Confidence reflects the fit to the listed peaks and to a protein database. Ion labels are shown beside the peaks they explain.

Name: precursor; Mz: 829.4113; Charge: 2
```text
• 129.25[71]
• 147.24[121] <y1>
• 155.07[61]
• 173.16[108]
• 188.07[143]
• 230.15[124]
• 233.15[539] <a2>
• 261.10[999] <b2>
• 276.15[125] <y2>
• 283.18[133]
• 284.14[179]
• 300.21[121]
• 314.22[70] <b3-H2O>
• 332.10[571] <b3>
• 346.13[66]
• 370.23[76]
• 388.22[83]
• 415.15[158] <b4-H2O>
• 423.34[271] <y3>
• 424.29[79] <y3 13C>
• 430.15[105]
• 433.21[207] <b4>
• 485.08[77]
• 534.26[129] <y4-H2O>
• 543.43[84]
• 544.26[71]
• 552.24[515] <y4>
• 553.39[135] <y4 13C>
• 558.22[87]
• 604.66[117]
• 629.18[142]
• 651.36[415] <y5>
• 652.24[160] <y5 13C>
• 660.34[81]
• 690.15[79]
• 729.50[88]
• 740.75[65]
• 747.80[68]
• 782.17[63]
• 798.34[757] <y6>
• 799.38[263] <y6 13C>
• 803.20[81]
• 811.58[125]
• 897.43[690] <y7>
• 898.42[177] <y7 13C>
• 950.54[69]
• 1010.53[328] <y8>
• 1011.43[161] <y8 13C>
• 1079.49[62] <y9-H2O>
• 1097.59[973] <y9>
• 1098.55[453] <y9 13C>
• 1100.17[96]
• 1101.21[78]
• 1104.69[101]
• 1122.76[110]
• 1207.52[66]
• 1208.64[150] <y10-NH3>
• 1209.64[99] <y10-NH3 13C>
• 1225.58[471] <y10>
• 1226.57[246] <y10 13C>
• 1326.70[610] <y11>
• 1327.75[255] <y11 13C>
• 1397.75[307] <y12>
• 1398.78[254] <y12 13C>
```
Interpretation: MEATQSLVFVEFEK
Assignment confidence: near certain
Matched intensity: 78%; Bond coverage: 12 of 13; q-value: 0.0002; Species: Danio rerio; Residues whose order the peaks leave open: M1-E2

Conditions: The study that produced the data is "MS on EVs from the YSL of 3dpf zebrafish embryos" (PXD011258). The origin of the sample is Danio rerio. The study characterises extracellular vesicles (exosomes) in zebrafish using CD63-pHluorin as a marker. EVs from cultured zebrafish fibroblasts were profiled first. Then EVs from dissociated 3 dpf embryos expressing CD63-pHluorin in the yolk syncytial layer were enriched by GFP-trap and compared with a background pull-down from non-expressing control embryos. Cleavage enzyme: trypsin. The spectra come from LTQ Orbitrap, and fragmentation was by HCD. MS2 resolution: low (0.5 m/z tolerance).